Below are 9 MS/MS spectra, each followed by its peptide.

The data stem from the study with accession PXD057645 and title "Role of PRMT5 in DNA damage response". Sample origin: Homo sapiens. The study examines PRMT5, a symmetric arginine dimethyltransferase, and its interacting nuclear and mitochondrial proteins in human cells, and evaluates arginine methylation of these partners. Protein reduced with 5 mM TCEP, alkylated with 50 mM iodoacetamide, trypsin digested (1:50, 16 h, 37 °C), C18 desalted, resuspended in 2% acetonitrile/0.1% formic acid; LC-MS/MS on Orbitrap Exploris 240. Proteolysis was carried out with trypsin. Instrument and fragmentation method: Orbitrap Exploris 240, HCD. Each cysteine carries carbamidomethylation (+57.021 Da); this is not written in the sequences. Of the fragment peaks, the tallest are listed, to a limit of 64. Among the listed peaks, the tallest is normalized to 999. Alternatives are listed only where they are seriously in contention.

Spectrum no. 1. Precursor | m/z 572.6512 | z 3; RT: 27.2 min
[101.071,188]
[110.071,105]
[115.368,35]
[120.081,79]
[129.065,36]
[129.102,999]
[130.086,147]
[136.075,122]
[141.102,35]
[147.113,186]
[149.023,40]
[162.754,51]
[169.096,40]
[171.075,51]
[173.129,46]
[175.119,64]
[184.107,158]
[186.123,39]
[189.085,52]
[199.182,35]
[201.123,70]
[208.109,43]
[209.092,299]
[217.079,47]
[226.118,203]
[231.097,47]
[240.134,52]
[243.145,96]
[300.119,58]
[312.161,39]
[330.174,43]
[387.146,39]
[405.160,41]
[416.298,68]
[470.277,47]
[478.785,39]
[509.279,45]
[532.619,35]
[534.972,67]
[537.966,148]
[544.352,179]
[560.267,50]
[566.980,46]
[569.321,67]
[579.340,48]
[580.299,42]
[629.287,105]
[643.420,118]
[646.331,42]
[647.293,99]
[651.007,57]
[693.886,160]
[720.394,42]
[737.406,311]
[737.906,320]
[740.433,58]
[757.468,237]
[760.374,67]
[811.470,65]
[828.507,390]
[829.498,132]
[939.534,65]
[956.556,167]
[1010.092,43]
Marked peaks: 147.113 y1+ +K | 416.298 y3+ +RL | 544.352 y4+ +Q | 643.420 y5+ +V | 757.468 y6+ +N | 828.507 y7+ +A | 956.556 y8+ +Q | 478.785 y8++ | 693.886 y12++ | 737.406 y13++ +S | 243.145 b2+ +NK | 330.174 b3+ +S | 560.267 b5+ +TE | 647.293 b6+ +S | 760.374 b7+ +L | 129.102 y1-H2O+ | 130.086 y1-NH3+ | 740.433 y6-NH3+ | 811.470 y7-NH3+ | 939.534 y8-NH3+ | 470.277 y8-NH3++ | 226.118 b2-NH3+ | 312.161 b3-H2O+ | 629.287 b6-H2O+ | 566.980 parent-NH3+++ | 171.075 internal ST-H2O | 173.129 internal SL-CO | 189.085 internal ST | 201.123 internal SL | 217.079 internal ES | 231.097 internal TE | 405.160 internal STES | 101.071 immonium Q | 737.906 y13++ M+1
Sequence: NKSTESLQANVQRLK
P(correct): 99%
Backbone bonds with an ion: 11 of 14

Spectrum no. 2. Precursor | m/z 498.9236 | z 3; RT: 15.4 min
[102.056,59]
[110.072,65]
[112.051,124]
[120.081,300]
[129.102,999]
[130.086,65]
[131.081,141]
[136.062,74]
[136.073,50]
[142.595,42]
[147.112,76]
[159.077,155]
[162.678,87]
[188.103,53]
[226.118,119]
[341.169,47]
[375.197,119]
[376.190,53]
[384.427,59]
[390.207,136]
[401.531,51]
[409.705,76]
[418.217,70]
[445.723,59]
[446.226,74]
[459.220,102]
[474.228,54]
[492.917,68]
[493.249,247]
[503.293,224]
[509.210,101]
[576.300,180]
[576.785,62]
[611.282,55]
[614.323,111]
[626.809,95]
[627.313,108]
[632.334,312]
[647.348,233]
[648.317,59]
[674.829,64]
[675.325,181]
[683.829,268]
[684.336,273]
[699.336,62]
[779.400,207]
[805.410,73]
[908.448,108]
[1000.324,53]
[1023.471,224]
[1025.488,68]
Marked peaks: 147.112 y1+ +K | 503.293 y4+ +ERA | 632.334 y5+ +E | 779.400 y6+ +F | 390.207 y6++ | 908.448 y7+ +E | 1023.471 y8+ +D | 626.809 y10++ +TK | 683.829 y11++ +N | 674.829 b11++ | 129.102 y1-H2O+ | 130.086 y1-NH3+ | 614.323 y5-H2O+ | 445.723 y7-H2O++ | 675.325 y11-NH3++ | 226.118 b2-NH3+ | 699.336 b6-NH3+ | 492.917 parent-H2O+++ | 493.249 parent-NH3+++ | 459.220 internal NTKD | 102.056 immonium E | 120.081 immonium F | 627.313 y10++ M+1 | 684.336 y11++ M+1
Sequence: KNTKDEFEERAK
P(correct): 99%
Backbone bonds with an ion: 8 of 11

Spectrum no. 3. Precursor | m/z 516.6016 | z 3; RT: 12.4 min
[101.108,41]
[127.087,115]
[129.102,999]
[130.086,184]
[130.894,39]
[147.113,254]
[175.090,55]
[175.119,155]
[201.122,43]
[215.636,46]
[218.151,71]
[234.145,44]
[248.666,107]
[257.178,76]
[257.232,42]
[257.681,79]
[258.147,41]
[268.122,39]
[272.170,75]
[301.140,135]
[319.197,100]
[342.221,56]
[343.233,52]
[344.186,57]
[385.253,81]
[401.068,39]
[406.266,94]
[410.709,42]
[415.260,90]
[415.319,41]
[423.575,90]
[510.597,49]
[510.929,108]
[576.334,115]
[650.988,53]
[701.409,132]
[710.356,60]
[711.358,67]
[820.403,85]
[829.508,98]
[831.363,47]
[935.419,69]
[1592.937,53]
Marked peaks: 147.113 y1+ +K | 218.151 y2+ +A | 319.197 y3+ +T | 576.334 y5+ +EK | 820.403 y7+ +DE | 410.709 y7++ | 935.419 y8+ +D | 710.356 y12++ | 129.102 b2++ +KK | 385.253 b3+ +Q | 130.086 y1-NH3+ | 201.122 y2-NH3+ | 215.636 y4-NH3++ | 344.186 y6-H2O++ | 711.358 b6-NH3+ | 101.108 a1+ | 510.597 parent-H2O+++ | 510.929 parent-NH3+++
Sequence: KKQDLDDEEKTAK
P(correct): 99%
Backbone bonds with an ion: 9 of 12

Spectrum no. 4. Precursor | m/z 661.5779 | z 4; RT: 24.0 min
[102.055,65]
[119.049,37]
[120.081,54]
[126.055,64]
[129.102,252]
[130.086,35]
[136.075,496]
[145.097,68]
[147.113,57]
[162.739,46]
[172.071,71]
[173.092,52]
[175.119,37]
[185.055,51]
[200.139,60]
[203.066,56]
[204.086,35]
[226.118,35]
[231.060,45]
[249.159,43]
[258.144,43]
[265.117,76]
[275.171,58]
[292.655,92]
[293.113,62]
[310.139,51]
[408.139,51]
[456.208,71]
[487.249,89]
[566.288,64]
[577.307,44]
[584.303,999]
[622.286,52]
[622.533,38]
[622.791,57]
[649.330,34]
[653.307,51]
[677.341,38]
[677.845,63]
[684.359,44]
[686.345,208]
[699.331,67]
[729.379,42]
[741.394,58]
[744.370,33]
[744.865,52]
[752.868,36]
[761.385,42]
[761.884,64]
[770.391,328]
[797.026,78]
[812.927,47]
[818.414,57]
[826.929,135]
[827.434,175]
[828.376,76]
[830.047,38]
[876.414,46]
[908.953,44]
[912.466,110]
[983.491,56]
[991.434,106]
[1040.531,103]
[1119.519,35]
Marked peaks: 147.113 y1+ +K | 275.171 y2+ +Q | 487.249 y4+ +PD | 584.303 y5+ +P | 292.655 y5++ | 699.331 y6+ +D | 828.376 y7+ +E | 991.434 y8+ +Y | 173.092 b2+ +TA | 686.345 b14++ | 770.391 b16++ +PA | 826.929 b17++ +L | 129.102 y1-H2O+ | 130.086 y1-NH3+ | 258.144 y2-NH3+ | 566.288 y5-H2O+ | 226.118 b3-H2O+ | 1040.531 b10-NH3+ | 677.341 b14-H2O++ | 761.385 b16-H2O++ | 761.884 b16-NH3++ | 818.414 b17-NH3++ | 145.097 a2+ | 200.139 internal AK | 265.117 internal YE-CO | 293.113 internal YE | 310.139 internal DPP | 408.139 internal YED | 102.055 immonium E | 136.075 immonium Y | 827.434 b17++ M+1
Sequence: TAAKKNDKEAAGEGPALYEDPPDQK
P(correct): 90%
Backbone bonds with an ion: 10 of 24

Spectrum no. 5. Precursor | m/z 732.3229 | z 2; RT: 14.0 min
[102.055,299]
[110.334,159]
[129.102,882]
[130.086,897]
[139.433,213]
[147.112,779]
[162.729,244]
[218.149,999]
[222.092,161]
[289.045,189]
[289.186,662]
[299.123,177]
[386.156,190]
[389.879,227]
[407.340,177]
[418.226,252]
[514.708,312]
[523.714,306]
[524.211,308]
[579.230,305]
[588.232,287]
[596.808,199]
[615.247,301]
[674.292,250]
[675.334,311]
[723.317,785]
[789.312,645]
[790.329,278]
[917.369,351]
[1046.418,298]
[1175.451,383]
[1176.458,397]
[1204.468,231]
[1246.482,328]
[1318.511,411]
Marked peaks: 147.112 y1+ +K | 218.149 y2+ +A | 289.186 y3+ +A | 418.226 y4+ +E | 675.334 y6+ +QE | 674.292 b5+ | 789.312 b6+ +D | 917.369 b7+ +Q | 1046.418 b8+ +E | 523.714 b8++ | 1175.451 b9+ +E | 588.232 b9++ | 1246.482 b10+ +A | 129.102 y1-H2O+ | 130.086 y1-NH3+ | 386.156 b6-H2O++ | 514.708 b8-H2O++ | 579.230 b9-H2O++ | 615.247 b10-NH3++ | 723.317 parent-H2O++ | 102.055 immonium E | 524.211 b8++ M+1 | 1176.458 b9+ M+1
Sequence: QMREEDQEEAAK
P(correct): 99%
Backbone bonds with an ion: 7 of 11

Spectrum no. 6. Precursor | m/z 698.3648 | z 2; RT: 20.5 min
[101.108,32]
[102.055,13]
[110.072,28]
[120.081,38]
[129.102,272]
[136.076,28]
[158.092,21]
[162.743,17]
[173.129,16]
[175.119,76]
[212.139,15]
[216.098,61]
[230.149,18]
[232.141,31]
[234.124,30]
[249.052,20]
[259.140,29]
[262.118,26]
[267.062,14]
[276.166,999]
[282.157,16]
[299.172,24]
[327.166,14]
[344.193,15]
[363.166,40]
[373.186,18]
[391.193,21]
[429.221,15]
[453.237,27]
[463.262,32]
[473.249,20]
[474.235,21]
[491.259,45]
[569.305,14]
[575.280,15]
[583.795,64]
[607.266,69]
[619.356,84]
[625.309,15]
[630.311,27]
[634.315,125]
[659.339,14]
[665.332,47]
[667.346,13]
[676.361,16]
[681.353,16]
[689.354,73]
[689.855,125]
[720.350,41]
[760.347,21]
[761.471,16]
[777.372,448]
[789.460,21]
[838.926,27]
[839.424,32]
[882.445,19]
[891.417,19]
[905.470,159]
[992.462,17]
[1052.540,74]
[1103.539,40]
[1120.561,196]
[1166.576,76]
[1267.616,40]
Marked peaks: 175.119 y1+ +R | 276.166 y2+ +T | 391.193 y3+ +D | 607.266 y5+ +SE | 720.350 y6+ +L | 777.372 y7+ +G | 905.470 y8+ +K | 453.237 y8++ | 1052.540 y9+ +F | 1166.576 y10+ +N | 583.795 y10++ | 1267.616 y11+ +T | 634.315 y11++ | 230.149 b2+ +KT | 344.193 b3+ +N | 491.259 b4+ +F | 619.356 b5+ +K | 789.460 b7+ +GL | 1120.561 b10+ +SED | 158.092 y1-NH3+ | 259.140 y2-NH3+ | 373.186 y3-H2O+ | 760.347 y7-NH3+ | 575.280 y10-NH3++ | 625.309 y11-H2O++ | 212.139 b2-H2O+ | 327.166 b3-NH3+ | 473.249 b4-H2O+ | 474.235 b4-NH3+ | 1103.539 b10-NH3+ | 101.108 a1+ | 463.262 a4+ | 689.354 parent-H2O++ | 689.855 parent-NH3++ | 216.098 internal TN | 234.124 internal NF-CO | 262.118 internal NF | 363.166 internal TNF | 102.055 immonium E | 120.081 immonium F
Sequence: KTNFKGLSEDTR
P(correct): 99%
Backbone bonds with an ion: 10 of 11

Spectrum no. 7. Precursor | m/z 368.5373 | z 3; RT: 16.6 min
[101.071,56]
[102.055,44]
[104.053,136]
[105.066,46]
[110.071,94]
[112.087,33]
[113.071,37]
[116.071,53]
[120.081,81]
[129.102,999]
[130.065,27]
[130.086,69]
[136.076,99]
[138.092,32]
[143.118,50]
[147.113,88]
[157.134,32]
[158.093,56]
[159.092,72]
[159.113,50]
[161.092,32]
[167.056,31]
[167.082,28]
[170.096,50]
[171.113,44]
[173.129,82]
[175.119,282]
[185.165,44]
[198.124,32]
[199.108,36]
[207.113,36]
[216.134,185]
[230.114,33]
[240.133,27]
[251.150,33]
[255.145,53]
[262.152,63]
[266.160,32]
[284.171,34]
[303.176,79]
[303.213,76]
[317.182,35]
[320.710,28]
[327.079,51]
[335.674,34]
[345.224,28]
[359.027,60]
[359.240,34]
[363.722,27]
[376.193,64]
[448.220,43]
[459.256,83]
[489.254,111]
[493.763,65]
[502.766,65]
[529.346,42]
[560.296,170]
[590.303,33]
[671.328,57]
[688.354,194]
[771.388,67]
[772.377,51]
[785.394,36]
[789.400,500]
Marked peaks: 175.119 y1+ +R | 303.176 y2+ +Q | 489.254 y3+ +W | 560.296 y4+ +A | 688.354 y5+ +Q | 789.400 y6+ +T | 459.256 y7++ +K | 502.766 y8++ +S | 158.093 y1-NH3+ | 671.328 y5-NH3+ | 771.388 y6-H2O+ | 772.377 y6-NH3+ | 493.763 y8-H2O++ | 159.113 a2+ | 317.182 internal SKT | 101.071 immonium Q | 112.087 immonium R-NH3 | 159.092 immonium W
Sequence: VSKTQAWQR
P(correct): 99%
Backbone bonds with an ion: 8 of 8

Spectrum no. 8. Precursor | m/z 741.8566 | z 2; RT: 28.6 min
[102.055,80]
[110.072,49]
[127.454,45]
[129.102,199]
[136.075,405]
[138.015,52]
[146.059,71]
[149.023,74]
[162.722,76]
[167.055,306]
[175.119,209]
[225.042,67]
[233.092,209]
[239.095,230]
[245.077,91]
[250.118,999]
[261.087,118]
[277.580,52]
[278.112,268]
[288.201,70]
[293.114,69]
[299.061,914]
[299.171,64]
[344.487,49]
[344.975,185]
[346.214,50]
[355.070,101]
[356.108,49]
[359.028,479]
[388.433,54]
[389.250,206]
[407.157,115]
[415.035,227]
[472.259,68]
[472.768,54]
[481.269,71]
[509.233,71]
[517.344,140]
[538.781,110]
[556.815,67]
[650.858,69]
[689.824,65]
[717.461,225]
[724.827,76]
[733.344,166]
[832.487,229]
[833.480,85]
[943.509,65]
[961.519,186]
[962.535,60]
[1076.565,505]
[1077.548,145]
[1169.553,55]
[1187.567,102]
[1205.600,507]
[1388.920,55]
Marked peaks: 175.119 y1+ +R | 288.201 y2+ +L | 389.250 y3+ +T | 517.344 y4+ +K | 717.461 y6+ +SL | 832.487 y7+ +D | 961.519 y8+ +E | 481.269 y8++ | 1076.565 y9+ +D | 538.781 y9++ | 1205.600 y10+ +E | 278.112 b2+ +NY | 407.157 b3+ +E | 943.509 y8-H2O+ | 472.259 y8-H2O++ | 261.087 b2-NH3+ | 250.118 a2+ | 733.344 parent-NH3++ | 245.077 internal ED | 293.114 internal YE | 102.055 immonium E | 136.075 immonium Y
Sequence: NYEDEDSLKTLR
P(correct): 99%
Backbone bonds with an ion: 9 of 11

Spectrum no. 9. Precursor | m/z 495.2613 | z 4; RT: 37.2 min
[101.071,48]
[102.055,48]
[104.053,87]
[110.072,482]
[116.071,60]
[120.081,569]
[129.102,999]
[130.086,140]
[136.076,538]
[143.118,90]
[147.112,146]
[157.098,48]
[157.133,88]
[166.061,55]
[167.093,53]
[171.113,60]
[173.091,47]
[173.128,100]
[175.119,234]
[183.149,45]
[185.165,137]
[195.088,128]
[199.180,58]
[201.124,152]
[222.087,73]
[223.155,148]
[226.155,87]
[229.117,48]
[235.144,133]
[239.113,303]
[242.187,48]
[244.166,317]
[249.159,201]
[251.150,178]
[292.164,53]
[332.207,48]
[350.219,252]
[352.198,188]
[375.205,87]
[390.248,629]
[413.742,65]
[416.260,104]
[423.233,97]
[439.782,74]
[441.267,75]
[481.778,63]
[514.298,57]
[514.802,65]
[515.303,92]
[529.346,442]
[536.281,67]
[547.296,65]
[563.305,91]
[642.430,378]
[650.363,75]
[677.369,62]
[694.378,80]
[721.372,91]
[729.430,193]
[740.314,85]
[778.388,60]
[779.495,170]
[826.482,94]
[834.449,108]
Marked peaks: 147.112 y1+ +K | 244.166 y2+ +P | 375.205 y3+ +M | 721.372 y6+ +SMK | 834.449 y7+ +L | 481.778 y8++ +K | 563.305 y9++ +Y | 677.369 y11++ +DL | 778.388 y13++ +SD | 239.113 b2+ +TH | 352.198 b3+ +L | 423.233 b4+ +A | 740.314 b7+ +SDD | 129.102 y1-H2O+ | 130.086 y1-NH3+ | 226.155 y2-H2O+ | 104.053 immonium M | 110.072 immonium H | 136.076 immonium Y
Sequence: THLASDDLYKLSMKMPK
P(correct): 99%
Backbone bonds with an ion: 12 of 16